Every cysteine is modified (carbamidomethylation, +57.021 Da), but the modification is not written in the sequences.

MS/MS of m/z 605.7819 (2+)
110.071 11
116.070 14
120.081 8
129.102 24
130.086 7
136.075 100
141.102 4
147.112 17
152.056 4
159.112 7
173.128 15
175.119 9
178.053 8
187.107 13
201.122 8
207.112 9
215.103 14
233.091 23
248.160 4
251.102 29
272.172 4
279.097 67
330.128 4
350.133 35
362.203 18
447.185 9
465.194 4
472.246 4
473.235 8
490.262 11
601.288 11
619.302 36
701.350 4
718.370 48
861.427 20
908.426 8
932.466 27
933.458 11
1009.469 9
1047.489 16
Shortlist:
1) YDAE(+14.02)VEQNTK (90%)
PTMs: methylation on E4; Formula: C51H79N13O21; Theoretical neutral mass: 1209.5513 Da; Mass error: -1.7 ppm; Matched intensity: 76%; Organism: Dictyostelium discoideum
Peak annotations:
110.071 11 ?
116.070 14 ?
120.081 8 ?
129.102 24 y1-H2O+
130.086 7 y1-NH3+
136.075 100 imm Y
141.102 4 ?
147.112 17 y1+
152.056 4 ?
159.112 7 ?
173.128 15 ?
175.119 9 ?
178.053 8 ?
187.107 13 internal AE(+14.02)-CO
201.122 8 ?
207.112 9 ?
215.103 14 internal AE(+14.02)
233.091 23 ?
248.160 4 y2+
251.102 29 a2+
272.172 4 ?
279.097 67 b2+
330.128 4 internal DAE(+14.02)
350.133 35 b3+
362.203 18 y3+
447.185 9 ?
465.194 4 ?
472.246 4 y4-H2O+
473.235 8 y4-NH3+
490.262 11 y4+
601.288 11 y5-H2O+
619.302 36 y5+
701.350 4 y6-NH3+
718.370 48 y6+
861.427 20 y7+
908.426 8 ?
932.466 27 y8+
933.458 11 ?
1009.469 9 ?
1047.489 16 y9+

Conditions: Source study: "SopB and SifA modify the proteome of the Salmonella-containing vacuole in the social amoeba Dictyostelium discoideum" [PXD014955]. Species in the dataset: Dictyostelium discoideum and Salmonella enterica subsp. enterica serovar Typhimurium str. 14028S. The study asks how the Salmonella Typhimurium effectors SopB and SifA remodel the Salmonella-containing vacuole in the amoeba Dictyostelium discoideum. Fractions enriched in the vacuoles were isolated from amoebae infected with wild-type, sopB or sifA bacteria and analysed by gel-fractionated shotgun proteomics. Digestion protease: trypsin. Instrument and fragmentation method: Q Exactive, HCD.